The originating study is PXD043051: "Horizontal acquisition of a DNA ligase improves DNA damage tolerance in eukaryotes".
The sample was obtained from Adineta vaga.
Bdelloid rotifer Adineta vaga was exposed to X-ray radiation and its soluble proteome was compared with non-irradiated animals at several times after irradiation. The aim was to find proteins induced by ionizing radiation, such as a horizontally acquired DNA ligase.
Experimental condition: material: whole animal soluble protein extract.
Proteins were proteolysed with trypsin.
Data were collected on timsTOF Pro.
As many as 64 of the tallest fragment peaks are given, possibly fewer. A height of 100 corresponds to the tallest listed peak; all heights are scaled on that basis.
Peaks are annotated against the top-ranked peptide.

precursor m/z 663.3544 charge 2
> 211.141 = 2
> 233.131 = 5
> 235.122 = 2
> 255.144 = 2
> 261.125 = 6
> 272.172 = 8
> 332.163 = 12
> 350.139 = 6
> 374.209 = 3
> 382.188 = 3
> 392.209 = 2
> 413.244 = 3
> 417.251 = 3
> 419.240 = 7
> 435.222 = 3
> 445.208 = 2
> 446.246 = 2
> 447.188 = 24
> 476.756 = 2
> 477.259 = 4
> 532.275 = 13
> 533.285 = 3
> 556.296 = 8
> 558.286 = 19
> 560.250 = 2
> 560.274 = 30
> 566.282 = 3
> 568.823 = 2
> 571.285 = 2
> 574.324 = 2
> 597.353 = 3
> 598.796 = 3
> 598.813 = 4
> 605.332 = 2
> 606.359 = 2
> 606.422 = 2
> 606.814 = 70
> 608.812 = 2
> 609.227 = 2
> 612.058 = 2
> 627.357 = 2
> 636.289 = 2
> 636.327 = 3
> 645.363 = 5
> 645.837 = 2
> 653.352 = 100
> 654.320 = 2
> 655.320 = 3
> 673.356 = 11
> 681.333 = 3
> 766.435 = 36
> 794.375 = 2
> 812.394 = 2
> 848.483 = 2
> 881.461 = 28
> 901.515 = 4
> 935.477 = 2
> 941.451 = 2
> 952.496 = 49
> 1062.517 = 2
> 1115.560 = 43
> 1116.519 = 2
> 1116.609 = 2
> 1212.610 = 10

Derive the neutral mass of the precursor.
(m/z − 1.00728) × 2 = 1324.694 Da.

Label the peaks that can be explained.
| m/z | ion |
|---|---|
| 272.17 | y2 +PR |
| 419.24 | y3 +F |
| 556.30 | y4 +H |
| 653.35 | y5 +P |
| 766.44 | y6 +I |
| 881.46 | y7 +D |
| 952.50 | y8 +A |
| 476.76 | y8++ |
| 1115.56 | y9 +Y |
| 558.29 | y9++ |
| 1212.61 | y10 +P |
| 606.81 | y10++ |
| 211.14 | b2 +IP |
| 374.21 | b3 +Y |
| 560.27 | b5 +AD |
| 673.36 | b6 +I |
| 255.14 | y2-NH3 |
| 636.33 | y5-NH3 |
| 935.48 | y8-NH3 |
| 532.28 | a5 |
| 645.36 | a6 |
| 261.13 | int. PY |
| 332.16 | int. PYA |
| 382.19 | int. PHF |
| 447.19 | int. PYAD |

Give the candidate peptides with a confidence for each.
IPYADIPHFPR (confidence 0.99)